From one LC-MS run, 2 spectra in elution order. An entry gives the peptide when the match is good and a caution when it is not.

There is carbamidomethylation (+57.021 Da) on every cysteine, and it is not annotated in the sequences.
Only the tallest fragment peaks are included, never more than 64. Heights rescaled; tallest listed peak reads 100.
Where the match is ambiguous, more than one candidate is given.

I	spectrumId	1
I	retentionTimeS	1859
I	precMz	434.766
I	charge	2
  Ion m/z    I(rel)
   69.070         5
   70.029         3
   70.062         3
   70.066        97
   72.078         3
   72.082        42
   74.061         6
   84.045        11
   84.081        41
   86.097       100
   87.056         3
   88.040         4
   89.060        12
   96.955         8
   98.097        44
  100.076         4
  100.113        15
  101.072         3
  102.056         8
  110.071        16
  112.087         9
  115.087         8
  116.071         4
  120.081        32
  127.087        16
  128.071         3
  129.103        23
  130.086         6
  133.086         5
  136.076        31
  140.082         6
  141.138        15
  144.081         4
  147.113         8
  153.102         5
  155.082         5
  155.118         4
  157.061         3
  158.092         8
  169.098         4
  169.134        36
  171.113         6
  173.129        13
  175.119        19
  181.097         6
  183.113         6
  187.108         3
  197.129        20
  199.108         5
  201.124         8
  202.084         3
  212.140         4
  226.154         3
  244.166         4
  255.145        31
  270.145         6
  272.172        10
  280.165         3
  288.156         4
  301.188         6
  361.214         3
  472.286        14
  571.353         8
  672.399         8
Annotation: none
Interpretation: not identified

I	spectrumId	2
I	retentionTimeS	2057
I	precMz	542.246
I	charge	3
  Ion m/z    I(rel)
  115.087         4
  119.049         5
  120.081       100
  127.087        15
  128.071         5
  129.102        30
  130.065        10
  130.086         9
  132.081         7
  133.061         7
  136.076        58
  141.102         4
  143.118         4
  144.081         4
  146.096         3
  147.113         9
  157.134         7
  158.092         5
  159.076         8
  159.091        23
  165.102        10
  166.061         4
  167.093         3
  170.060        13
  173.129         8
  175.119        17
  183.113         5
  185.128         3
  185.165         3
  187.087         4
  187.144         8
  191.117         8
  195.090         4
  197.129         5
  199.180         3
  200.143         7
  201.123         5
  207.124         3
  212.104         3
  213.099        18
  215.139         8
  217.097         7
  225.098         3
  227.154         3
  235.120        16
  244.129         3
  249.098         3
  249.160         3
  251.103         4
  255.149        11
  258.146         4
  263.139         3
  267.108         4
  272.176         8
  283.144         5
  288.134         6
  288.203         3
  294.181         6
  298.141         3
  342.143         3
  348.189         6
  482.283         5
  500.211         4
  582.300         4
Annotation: none
Interpretation: none found

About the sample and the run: The proteins underwent trypsin digestion. Fragmentation | HCD.